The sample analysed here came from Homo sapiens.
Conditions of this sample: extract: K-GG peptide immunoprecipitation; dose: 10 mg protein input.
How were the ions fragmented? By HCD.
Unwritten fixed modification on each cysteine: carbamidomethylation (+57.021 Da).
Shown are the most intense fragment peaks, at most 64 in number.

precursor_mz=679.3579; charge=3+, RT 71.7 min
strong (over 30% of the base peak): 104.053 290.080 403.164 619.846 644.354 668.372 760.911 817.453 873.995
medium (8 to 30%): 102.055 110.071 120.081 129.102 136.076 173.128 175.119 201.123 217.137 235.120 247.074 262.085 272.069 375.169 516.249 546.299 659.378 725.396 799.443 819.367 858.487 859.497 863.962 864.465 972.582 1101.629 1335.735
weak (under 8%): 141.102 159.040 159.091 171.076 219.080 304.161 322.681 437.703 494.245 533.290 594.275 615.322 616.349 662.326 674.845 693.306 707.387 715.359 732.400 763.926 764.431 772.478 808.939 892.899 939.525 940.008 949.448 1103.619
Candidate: [Carbamyl]-DMLLANPHELSLLKERN (confidence 99%)
Modified residues: carbamylation on the N-terminus | Mass error: -0.1 ppm | Share of listed intensity explained: 68% | Backbone bonds with an ion: 12 of 16 | Protein: Protein DDI1 homolog 2 (DDI2, Q5TDH0) | Location: 140-156
What each peak is:
imm. E 102.06
imm. M 104.05
imm. H 110.07
b1 159.04
int. LS-CO 173.13
int. LS 201.12
int. PH 235.12
a2 262.09
b2-H2O 272.07
b2 290.08
a3 375.17
b3 403.16
b4 516.25
y4 546.30
y10++ 619.85
y5 659.38
y11++ 668.37
y12++ 725.40
y13++ 760.91
y14-NH3++ 808.94
y14++ 817.45
y7 859.50
y15++ 874.00
y8 972.58
y9 1101.63
y11 1335.74